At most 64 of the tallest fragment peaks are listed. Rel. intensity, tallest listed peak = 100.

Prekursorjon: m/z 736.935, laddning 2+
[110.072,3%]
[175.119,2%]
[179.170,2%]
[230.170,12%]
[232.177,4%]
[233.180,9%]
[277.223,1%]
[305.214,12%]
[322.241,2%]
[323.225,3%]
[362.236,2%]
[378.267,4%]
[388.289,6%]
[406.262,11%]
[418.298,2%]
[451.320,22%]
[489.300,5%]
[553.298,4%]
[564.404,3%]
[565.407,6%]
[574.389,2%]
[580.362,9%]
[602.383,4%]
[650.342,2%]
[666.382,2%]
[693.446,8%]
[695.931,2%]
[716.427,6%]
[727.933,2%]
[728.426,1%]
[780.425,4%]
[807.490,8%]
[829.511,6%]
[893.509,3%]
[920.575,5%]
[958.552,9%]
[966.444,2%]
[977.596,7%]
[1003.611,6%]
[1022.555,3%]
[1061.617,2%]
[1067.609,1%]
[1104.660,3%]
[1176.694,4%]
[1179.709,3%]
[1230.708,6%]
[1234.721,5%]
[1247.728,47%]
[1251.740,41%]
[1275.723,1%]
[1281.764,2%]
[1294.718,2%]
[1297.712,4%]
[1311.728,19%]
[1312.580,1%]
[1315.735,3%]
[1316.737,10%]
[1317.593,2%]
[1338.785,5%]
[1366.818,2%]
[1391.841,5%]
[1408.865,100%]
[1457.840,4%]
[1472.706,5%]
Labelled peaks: 305.214: intact tag, 378.267: a1, 406.262: b1, 451.320: y1, 489.300: b2-CH4SO, 553.298: b2, 580.362: y2, 602.383: b3-CH4SO, 666.382: b3, 693.446: y3, 716.427: b4-CH4SO, 727.933: precursor-H2O++, 728.426: precursor-NH3++, 780.425: b4, 807.490: y4, 829.511: b5-CH4SO, 893.509: b5, 920.575: y5, 958.552: b6-CH4SO, 1003.611: y6-CH4SO, 1022.555: b6, 1067.609: y6
Peptide candidates: {"[TMTpro]-TM[Oxidation]LNLEK[TMTpro]": "99%"}
Chemical formula: C52[13C]14H115N11[15N]4O19S; Calculated monoisotopic mass: 1471.8565 Da; Share of listed intensity explained: 28%; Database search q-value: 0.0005; Protein: Secernin-1 isoform X1 (SCRN1, A0A9F2QWU1); Protein positions: 371-377

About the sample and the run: Taxon: Python bivittatus. The study asks how post-prandial cardiac hypertrophy in Burmese pythons regresses during fasting after a meal. Python ventricular tissue from several feeding timepoints (2 pythons per timepoint, 2 preparations per ventricle) was profiled by TMT-based proteomics alongside transcriptomics, and FoxO1 function was tested in cultured cardiomyocytes treated with post-fed python plasma. Sample conditions: material: heart ventricle tissue; mixed: pooled feeding timepoints (TMT multiplex). Proteolysis was carried out with trypsin. Recorded on Q Exactive HF-X. Fragment m/z values are singly charged equivalents where a charge could be assigned, and as recorded otherwise.